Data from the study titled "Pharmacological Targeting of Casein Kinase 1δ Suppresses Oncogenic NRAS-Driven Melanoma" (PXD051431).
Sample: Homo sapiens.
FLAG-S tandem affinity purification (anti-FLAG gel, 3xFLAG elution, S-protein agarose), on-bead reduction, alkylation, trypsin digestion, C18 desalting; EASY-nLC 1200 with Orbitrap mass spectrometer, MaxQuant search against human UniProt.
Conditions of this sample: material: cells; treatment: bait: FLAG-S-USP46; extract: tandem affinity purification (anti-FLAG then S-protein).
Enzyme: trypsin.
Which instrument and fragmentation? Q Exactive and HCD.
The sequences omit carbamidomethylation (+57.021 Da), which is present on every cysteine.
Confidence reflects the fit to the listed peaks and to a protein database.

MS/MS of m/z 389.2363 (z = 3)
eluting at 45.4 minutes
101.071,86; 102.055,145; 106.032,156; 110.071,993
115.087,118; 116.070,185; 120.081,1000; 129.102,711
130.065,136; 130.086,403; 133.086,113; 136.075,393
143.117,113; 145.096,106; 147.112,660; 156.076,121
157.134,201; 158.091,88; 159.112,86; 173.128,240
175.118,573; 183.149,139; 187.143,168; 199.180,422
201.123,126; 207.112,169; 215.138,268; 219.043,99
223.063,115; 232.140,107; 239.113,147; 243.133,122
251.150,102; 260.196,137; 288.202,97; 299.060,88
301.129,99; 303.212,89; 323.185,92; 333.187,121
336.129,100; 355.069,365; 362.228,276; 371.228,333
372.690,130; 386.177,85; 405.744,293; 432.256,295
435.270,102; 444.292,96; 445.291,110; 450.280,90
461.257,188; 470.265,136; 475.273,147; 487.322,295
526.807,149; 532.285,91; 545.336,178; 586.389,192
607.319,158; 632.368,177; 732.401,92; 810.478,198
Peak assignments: [(147.112, "y1 +K"), (260.196, "y2 +I"), (159.112, "y3 2+ +G"), (487.322, "y5 +GI"), (586.389, "y6 +V"), (362.228, "y7 2+ +H"), (810.478, "y8 +S"), (405.744, "y8 2+"), (470.265, "y9 2+ +E"), (526.807, "y10 2+ +L"), (129.102, "y1-H2O"), (130.086, "y1-NH3"), (461.257, "y9-H2O 2+"), (199.180, "a2"), (102.055, "Imm-E"), (110.071, "Imm-H")]
Best candidate: ILESHVGIGIK
Confidence in the match: 0.99
Chemical formula: C53H92N14O15
Theoretical neutral mass: 1164.6867 Da
Error: +0.4 ppm
Intensity explained: 39%
Taxon: Homo sapiens
Cleavage: one end was not made by the enzyme
Residues the ladder does not order: G7-I8